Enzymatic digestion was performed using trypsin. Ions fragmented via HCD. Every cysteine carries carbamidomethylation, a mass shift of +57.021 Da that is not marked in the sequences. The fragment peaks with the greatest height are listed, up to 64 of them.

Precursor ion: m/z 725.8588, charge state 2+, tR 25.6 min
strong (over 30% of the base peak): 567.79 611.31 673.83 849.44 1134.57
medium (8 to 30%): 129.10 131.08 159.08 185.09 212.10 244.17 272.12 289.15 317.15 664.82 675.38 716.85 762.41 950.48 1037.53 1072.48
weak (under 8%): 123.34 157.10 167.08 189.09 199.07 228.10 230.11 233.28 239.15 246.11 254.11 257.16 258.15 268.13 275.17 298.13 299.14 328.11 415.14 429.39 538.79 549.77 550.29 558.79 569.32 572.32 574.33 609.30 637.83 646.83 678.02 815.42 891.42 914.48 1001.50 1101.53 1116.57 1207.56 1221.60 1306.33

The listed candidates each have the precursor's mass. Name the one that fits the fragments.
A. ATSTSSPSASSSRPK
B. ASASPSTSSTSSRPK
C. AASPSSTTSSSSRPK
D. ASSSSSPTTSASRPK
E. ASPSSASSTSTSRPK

(B)

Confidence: very strong
Identified fragments: y11 (1134.57), y11 2+ (567.79), y12 2+ (611.31), y8 (849.44), y10 (1037.53), y9 (950.48), b3-H2O (212.10), b2 (159.08), b4 (317.15), y7 (762.41), int SPS (272.12), precursor-H2O 2+ (716.85), a4 (289.15), y6 (675.38), y2 (244.17), y1-H2O (129.10), int SP (185.09), a2 (131.08), b4-H2O (299.14), int SP-CO (157.10), b13 (1207.56), int SP-H2O (167.08), y11-H2O 2+ (558.79), y12 (1221.60), y5 (574.33), int SAS-H2O (228.10), b3 (230.11), int SPS-H2O (254.11), y11-H2O (1116.57), y13-H2O 2+ (637.83), y13 2+ (646.83), int ST (189.09), int SAS (246.11)